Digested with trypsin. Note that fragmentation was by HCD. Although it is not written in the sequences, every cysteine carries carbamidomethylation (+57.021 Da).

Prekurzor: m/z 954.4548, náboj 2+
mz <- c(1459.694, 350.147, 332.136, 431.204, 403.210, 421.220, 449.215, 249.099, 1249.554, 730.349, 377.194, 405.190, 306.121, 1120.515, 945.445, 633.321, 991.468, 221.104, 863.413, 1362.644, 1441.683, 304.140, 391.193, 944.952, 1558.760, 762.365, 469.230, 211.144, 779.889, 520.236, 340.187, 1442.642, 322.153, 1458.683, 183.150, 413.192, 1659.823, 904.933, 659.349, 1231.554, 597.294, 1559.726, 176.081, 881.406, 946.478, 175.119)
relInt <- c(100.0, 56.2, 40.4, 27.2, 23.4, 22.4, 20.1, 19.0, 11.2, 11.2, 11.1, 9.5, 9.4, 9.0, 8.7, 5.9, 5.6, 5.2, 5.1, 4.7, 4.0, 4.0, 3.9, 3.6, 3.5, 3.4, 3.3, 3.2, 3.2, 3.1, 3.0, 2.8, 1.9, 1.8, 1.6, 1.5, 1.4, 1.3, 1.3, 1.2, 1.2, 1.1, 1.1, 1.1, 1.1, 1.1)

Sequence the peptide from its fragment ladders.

The precursor ion at m/z 954.4548 carries charge 2+, so its neutral mass is 1906.895 Da.

y series, reading in from the C-terminus, initial value water plus a proton (19.018):
y1 175.119: +156.101 = R
y3 391.193: +216.074 = a mass that would fit D + T, or E + S
y4 520.236: +129.043 = E
y5 633.321: +113.085 = L/I
y6 762.365: +129.044 = E
y7 863.413: +101.048 = T
y8 991.468: +128.055 = Q
y9 1120.515: +129.047 = E
y10 1249.554: +129.039 = E
y11 1362.644: +113.090 = L/I
y12 1459.694: +97.050 = P
y13 1558.760: +99.066 = V
y14 1659.823: +101.063 = T
From: last y ion; to: whole peptide (MH+); difference: 248.08 = a mass that would fit M(+15.99) + T

Take a proton (1.007) as the start and read the b series from the N-terminus:
b2 249.099: +248.092 = a mass that would fit M(+15.99) + T
b3 350.147: +101.048 = T
b4 449.215: +99.068 = V
b6 659.349: +210.134 = a mass that would fit L/I + P

Putting the steps together: [gap 248.092]TVPLEEQTELE[gap 216.074]R. This is not a full sequence. Mass does not tell L from I, so L stands for either.

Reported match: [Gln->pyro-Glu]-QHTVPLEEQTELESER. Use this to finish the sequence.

248.092: [Gln->pyro-Glu]-QH, 248.091 by calculation
216.074: SE, 216.075 by calculation
Calculated mass 1906.891 Da; observed 1906.895 Da.

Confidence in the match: high, 99%
Identified fragments: 1459.694 (y12); 350.147 (b3); 332.136 (b3-H2O); 431.204 (b4-H2O); 421.220 (a4); 449.215 (b4); 249.099 (b2); 1249.554 (y10); 730.349 (y12^2+); 1120.515 (y9); 945.445 (p-H2O^2+); 633.321 (y5); 991.468 (y8); 221.104 (a2); 863.413 (y7); 1362.644 (y11); 1441.683 (y12-H2O); 391.193 (y3); 1558.760 (y13); 762.365 (y6); 469.230 (int. PLEE); 211.144 (int. PL); 779.889 (y13^2+); 520.236 (y4); 340.187 (int. PLE); 322.153 (a3); 183.150 (int. PL-CO); 1659.823 (y14); 659.349 (b6); 1231.554 (y10-H2O); 175.119 (y1)